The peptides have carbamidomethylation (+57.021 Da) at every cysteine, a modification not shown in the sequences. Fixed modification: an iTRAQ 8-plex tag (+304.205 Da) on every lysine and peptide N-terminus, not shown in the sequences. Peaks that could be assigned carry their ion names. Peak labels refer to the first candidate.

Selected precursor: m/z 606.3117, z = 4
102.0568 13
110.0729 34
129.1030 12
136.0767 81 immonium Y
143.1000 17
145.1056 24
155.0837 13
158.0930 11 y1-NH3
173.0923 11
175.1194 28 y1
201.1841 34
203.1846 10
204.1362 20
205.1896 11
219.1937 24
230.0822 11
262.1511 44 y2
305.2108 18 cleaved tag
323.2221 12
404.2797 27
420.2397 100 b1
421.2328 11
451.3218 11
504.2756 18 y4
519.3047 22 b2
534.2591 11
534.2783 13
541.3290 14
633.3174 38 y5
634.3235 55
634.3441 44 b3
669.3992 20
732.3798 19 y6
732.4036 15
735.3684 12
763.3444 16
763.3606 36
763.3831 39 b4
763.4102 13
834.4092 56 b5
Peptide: DVDEAYM[+15.9949]NKVELESR
Confidence in the match: 99%
Modified residues: oxidation on M7
Monoisotopic mass: 2421.2307 Da
Error: -5.4 ppm
Share of listed intensity explained: 51%
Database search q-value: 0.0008
Protein's organism: Felis catus
Precursor neutral mass: 2421.218 Da
Residues the ladder does not order: Y6-K9, L12-E13

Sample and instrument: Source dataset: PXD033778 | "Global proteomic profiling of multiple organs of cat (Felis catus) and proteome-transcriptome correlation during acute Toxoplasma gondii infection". The biological source of the sample is Felis catus. The sample: time: 7 days post-infection. The digestion used trypsin. These spectra were measured on TripleTOF 5600.